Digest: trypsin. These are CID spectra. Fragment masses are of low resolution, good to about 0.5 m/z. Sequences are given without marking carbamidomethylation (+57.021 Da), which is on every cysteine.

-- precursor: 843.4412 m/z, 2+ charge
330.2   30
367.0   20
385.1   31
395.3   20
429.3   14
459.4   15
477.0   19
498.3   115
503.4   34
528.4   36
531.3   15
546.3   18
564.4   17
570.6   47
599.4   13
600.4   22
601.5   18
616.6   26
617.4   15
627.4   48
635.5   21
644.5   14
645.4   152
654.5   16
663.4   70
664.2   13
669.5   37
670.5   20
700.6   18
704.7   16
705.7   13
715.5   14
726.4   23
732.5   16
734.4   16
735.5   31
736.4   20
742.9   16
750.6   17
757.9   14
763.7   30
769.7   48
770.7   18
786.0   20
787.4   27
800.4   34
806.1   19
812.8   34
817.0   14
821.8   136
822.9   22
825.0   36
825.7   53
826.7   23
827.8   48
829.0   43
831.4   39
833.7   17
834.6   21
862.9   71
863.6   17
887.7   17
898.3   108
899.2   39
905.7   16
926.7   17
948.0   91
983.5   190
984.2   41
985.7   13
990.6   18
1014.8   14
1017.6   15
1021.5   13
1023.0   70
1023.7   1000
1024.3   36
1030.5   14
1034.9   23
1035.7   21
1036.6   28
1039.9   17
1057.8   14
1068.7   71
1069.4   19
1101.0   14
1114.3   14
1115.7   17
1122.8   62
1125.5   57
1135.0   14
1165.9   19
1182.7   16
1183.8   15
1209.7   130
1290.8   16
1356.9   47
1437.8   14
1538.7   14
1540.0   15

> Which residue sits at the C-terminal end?
The residue is lysine (K).

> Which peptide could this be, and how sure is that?
  SELFSVPYFIENLK - very strong

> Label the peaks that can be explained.
503.4  y4
616.6  y5
1023.7  y8
1122.8  y9
1209.7  y10
1356.9  y11
735.5  y12²⁺
330.2  b3
663.4  b6
645.4  b6-H2O
635.5  a6
834.6  prec-H2O²⁺

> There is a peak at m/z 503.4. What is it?
The ion y4 gives the peak at m/z 503.4; it corresponds to the last 4 residues (ENLK), charge 1+.

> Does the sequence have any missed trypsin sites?
None present.